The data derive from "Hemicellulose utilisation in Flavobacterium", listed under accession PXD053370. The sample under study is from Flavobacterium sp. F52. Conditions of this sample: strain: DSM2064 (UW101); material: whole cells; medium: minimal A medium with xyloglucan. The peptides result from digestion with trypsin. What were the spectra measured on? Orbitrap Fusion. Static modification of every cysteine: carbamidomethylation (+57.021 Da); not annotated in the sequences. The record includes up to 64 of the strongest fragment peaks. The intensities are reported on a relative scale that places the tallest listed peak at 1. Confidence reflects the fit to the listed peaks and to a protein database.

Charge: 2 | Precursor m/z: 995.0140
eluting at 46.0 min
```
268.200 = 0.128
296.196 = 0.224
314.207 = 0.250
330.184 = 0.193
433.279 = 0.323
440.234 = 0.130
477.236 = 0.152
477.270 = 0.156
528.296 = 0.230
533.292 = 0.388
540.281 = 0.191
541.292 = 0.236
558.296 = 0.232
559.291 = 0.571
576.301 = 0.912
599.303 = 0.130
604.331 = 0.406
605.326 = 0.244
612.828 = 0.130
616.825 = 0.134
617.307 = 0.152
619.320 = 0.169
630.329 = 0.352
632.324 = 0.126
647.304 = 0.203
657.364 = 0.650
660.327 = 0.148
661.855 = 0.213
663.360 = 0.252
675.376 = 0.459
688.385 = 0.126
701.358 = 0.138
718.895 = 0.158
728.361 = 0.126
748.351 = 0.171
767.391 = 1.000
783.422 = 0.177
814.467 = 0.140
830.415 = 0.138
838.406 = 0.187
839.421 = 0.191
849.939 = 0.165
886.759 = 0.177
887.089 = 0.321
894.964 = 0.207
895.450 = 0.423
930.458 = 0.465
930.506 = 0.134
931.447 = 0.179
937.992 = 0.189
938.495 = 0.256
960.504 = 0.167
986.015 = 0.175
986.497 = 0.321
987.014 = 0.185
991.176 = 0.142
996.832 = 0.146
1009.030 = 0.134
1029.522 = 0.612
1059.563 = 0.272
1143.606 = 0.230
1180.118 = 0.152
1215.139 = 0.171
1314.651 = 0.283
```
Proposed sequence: VTLFDVGDLVYYAGDITK (0.99)
Backbone bonds with an ion: 9 of 17; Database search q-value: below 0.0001; Precursor neutral mass: 1988.013 Da
Labelled peaks: 296.196 (b(3)-H2O) | 314.207 (b(3)) | 477.236 (int. TLFD) | 533.292 (y(5)) | 558.296 (b(5)-H2O) | 576.301 (b(5)) | 604.331 (y(6)) | 657.364 (b(6)-H2O) | 675.376 (b(6)) | 767.391 (y(7)) | 838.406 (y(15)++) | 894.964 (y(16)++) | 930.458 (y(8)) | 960.504 (b(9)) | 986.015 (prec-H2O++) | 986.497 (prec-NH3++) | 1029.522 (y(9)) | 1059.563 (b(10)) | 1314.651 (y(12))